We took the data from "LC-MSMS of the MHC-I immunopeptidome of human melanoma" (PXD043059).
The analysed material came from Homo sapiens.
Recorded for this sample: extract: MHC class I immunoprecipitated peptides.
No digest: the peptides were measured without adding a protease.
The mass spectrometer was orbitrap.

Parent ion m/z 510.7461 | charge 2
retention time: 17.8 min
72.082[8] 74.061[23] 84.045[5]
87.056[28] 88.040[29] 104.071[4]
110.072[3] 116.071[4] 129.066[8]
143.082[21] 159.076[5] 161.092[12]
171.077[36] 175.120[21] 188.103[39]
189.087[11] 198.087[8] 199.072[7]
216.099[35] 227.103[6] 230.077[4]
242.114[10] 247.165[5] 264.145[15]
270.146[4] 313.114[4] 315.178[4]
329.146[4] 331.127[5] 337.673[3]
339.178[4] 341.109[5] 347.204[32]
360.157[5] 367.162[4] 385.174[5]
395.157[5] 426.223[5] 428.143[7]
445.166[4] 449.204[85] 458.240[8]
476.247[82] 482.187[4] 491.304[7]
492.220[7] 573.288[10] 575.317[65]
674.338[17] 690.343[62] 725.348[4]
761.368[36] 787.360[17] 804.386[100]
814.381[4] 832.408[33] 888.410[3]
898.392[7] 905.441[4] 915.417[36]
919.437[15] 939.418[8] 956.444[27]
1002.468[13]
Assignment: TSASTFNHR
Confidence: firm, 99%
Close rivals: -
Molecular formula: C42H65N15O15
Calculated mass: 1019.4785 Da
Bonds covered: 7 of 8
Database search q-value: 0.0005
Marked peaks:
72.082[8](unknown) 74.061[23](a1) 84.045[5](unknown)
87.056[28](immonium N) 88.040[29](unknown) 104.071[4](unknown)
110.072[3](immonium H) 116.071[4](unknown) 129.066[8](unknown)
143.082[21](unknown) 159.076[5](unknown) 161.092[12](a2)
171.077[36](b2-H2O) 175.120[21](y1) 188.103[39](unknown)
189.087[11](b2) 198.087[8](unknown) 199.072[7](unknown)
216.099[35](unknown) 227.103[6](unknown) 230.077[4](unknown)
242.114[10](b3-H2O) 247.165[5](unknown) 264.145[15](unknown)
270.146[4](unknown) 313.114[4](unknown) 315.178[4](unknown)
329.146[4](b4-H2O) 331.127[5](unknown) 337.673[3](y5++)
339.178[4](unknown) 341.109[5](unknown) 347.204[32](unknown)
360.157[5](unknown) 367.162[4](unknown) 385.174[5](unknown)
395.157[5](unknown) 426.223[5](y3) 428.143[7](unknown)
445.166[4](unknown) 449.204[85](unknown) 458.240[8](unknown)
476.247[82](unknown) 482.187[4](unknown) 491.304[7](unknown)
492.220[7](unknown) 573.288[10](y4) 575.317[65](unknown)
674.338[17](y5) 690.343[62](unknown) 725.348[4](unknown)
761.368[36](y6) 787.360[17](unknown) 804.386[100](unknown)
814.381[4](unknown) 832.408[33](y7) 888.410[3](unknown)
898.392[7](unknown) 905.441[4](unknown) 915.417[36](unknown)
919.437[15](y8) 939.418[8](unknown) 956.444[27](unknown)
1002.468[13](unknown)